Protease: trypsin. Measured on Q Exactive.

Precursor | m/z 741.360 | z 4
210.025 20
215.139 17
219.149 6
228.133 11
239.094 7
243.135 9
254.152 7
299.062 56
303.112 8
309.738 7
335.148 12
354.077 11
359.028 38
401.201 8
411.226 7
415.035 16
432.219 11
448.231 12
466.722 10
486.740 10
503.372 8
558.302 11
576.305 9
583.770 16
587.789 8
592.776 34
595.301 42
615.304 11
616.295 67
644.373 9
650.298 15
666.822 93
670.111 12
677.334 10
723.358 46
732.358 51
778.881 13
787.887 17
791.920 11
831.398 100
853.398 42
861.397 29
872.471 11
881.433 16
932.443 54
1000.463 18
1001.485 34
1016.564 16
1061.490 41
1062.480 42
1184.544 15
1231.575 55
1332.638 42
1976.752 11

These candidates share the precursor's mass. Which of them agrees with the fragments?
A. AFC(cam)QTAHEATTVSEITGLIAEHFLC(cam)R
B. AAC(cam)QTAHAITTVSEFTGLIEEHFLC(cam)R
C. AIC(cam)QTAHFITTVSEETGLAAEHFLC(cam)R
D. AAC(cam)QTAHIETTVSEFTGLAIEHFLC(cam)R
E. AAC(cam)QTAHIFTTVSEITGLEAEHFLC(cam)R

E, that is, AAC(cam)QTAHIFTTVSEITGLEAEHFLC(cam)R.

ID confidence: 99%
Peak annotations: {"IT internal": 215.139, "EI internal": 243.135, "b3+": 303.112, "y2+": 335.148, "EITG internal": 401.201, "y3+": 448.231, "y7++": 466.722, "y9++": 587.789, "b11-H2O++": 592.776, "y4+": 595.301, "y10++": 616.295, "y11++": 666.822, "y12++": 723.358, "y5+": 732.358, "y13-H2O++": 778.881, "y13++": 787.887, "y14++": 831.398, "b8+": 853.398, "y6+": 861.397, "y7+": 932.443, "b9+": 1000.463, "y8+": 1061.490, "b22++": 1184.544, "y10+": 1231.575, "y11+": 1332.638}